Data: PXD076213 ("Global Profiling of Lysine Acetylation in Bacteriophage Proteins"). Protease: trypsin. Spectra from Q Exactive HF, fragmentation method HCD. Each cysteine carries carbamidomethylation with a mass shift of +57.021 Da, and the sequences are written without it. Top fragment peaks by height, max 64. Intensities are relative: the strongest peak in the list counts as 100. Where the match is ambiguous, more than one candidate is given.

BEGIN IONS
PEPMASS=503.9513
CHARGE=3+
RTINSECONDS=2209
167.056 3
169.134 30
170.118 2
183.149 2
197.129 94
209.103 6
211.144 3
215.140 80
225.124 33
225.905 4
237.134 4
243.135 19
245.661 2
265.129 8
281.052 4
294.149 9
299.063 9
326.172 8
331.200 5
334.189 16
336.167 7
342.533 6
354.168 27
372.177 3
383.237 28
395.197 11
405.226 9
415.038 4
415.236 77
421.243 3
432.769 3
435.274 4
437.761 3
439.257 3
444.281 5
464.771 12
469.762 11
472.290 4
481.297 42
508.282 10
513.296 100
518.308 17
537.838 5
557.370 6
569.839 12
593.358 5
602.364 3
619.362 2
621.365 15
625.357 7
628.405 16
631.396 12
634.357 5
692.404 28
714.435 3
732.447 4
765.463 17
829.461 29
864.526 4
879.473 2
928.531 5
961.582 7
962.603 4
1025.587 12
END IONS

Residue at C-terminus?
K = lysine.

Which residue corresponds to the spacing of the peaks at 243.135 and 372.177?
Subtraction gives 129.042, which matches the residue mass of glutamate (E) (129.043).

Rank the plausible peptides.
ELEIPVHALITM[+15.9949]K (almost certain, 99%)

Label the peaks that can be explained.
513.296 → y9++
197.129 → int(PV)
215.140 → a2
415.236 → y7++
481.297 → y9-CH4SO++
225.124 → b2-H2O
169.134 → int(PV-CO)
829.461 → y7
383.237 → y7-CH4SO++
692.404 → y6
354.168 → b3-H2O
243.135 → b2
765.463 → y7-CH4SO
518.308 → int(PVHAL)
334.189 → int(PVH)
628.405 → y6-CH4SO
621.365 → y5
631.396 → int(PVHALI)
464.771 → y8++
1025.587 → y9
569.839 → y10++
395.197 → y3
508.282 → y4
294.149 → y2
405.226 → int(PVHA)
625.357 → y11-H2O++
961.582 → y9-CH4SO
209.103 → int(HA)
557.370 → y5-CH4SO
928.531 → y8
331.200 → y3-CH4SO
444.281 → y4-CH4SO
537.838 → y10-CH4SO++
634.357 → y11++
237.134 → int(VH)
435.274 → int(HALI)
439.257 → int(EIPV)
372.177 → b3
432.769 → y8-CH4SO++
602.364 → y11-CH4SO++
211.144 → int(IP)
183.149 → int(IP-CO)